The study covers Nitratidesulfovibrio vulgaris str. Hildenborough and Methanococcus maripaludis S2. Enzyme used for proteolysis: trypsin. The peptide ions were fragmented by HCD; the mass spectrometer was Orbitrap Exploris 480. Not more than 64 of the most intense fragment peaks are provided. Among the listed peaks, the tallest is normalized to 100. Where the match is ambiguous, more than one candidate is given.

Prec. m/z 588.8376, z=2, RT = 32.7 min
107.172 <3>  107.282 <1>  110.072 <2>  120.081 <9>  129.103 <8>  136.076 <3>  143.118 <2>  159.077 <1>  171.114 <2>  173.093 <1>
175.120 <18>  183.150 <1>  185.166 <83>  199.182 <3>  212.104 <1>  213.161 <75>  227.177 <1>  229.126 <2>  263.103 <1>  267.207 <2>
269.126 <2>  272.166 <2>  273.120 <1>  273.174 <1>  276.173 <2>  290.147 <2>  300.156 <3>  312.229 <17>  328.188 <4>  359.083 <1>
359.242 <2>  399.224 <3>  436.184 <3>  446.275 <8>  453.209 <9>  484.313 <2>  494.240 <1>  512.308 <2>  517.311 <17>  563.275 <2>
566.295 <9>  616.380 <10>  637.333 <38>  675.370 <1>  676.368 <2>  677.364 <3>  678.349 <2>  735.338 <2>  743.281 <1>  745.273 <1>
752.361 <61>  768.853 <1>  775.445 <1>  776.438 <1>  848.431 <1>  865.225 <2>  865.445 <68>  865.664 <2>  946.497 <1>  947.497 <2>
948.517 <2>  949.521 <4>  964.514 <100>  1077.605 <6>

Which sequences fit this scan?
1. VIVLDAIYDR (prob. 99%)

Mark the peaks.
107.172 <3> [none]  107.282 <1> [none]  110.072 <2> [none]  120.081 <9> [none]  129.103 <8> [none]  136.076 <3> [immonium Y]  143.118 <2> [none]  159.077 <1> [none]  171.114 <2> [none]  173.093 <1> [none]
175.120 <18> [y1]  183.150 <1> [none]  185.166 <83> [a2]  199.182 <3> [none]  212.104 <1> [none]  213.161 <75> [b2]  227.177 <1> [none]  229.126 <2> [none]  263.103 <1> [none]  267.207 <2> [none]
269.126 <2> [none]  272.166 <2> [none]  273.120 <1> [y2-NH3]  273.174 <1> [none]  276.173 <2> [none]  290.147 <2> [y2]  300.156 <3> [int. LDA]  312.229 <17> [b3]  328.188 <4> [int. VLD]  359.083 <1> [none]
359.242 <2> [none]  399.224 <3> [int. VLDA]  436.184 <3> [y3-NH3]  446.275 <8> [none]  453.209 <9> [y3]  484.313 <2> [none]  494.240 <1> [none]  512.308 <2> [none]  517.311 <17> [none]  563.275 <2> [none]
566.295 <9> [y4]  616.380 <10> [none]  637.333 <38> [y5]  675.370 <1> [none]  676.368 <2> [none]  677.364 <3> [none]  678.349 <2> [none]  735.338 <2> [y6-NH3]  743.281 <1> [none]  745.273 <1> [none]
752.361 <61> [y6]  768.853 <1> [none]  775.445 <1> [none]  776.438 <1> [none]  848.431 <1> [none]  865.225 <2> [none]  865.445 <68> [y7]  865.664 <2> [none]  946.497 <1> [y8-H2O]  947.497 <2> [none]
948.517 <2> [none]  949.521 <4> [none]  964.514 <100> [y8]  1077.605 <6> [y9]

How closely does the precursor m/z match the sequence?
A theoretical m/z of 588.8348 puts the error at +4.8 ppm.

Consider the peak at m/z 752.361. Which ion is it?
Identity of m/z 752.361: y6 - the last 6 residues (DAIYDR), charge 1+.

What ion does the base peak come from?
You are looking at y8 at m/z 964.514, which corresponds to the last 8 residues (VLDAIYDR), charge 1+.